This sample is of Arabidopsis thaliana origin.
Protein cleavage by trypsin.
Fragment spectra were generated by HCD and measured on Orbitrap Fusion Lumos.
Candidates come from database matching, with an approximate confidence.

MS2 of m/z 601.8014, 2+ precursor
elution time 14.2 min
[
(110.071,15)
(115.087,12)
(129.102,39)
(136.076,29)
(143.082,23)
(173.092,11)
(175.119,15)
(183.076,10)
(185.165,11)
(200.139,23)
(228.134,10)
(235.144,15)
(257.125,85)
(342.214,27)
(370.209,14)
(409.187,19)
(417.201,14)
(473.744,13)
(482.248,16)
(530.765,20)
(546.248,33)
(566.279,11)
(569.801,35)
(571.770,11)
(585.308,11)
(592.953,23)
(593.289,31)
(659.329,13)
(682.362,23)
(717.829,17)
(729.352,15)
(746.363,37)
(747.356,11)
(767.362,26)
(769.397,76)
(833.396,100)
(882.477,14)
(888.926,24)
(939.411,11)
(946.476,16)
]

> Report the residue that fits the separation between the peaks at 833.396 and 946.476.
Between the peaks lies a gap of 113.080, matching leucine or isoleucine (L/I), for which the residue mass is 113.084.

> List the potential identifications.
AANISSIHSM(+15.99)R - confident

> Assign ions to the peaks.
y1 +R (175.119), y3 +SM(+15.99) (409.187), y4 +H (546.248), y5 +I (659.329), y6 +S (746.363), y7 +S (833.396), y7^2 (417.201), y8 +I (946.476), y8^2 (473.744), y9^2 +N (530.765), y10^2 +A (566.279), b2 +AA (143.082), b3 +N (257.125), b4 +I (370.209), y4-64 (482.248), y6-64 (682.362), y7-64 (769.397), y8-64 (882.477), a2 (115.087), a4 (342.214), precursor-64^2 (569.801), precursor-17^2 (593.289), internal NI-28 (200.139), internal NI (228.134), immonium H (110.071)

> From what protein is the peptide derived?
Uncharacterized protein T12C14_230 (T12C14_230, Q9LZN7), residues 202 to 212; the same sequence is also encoded elsewhere (other genes: 1).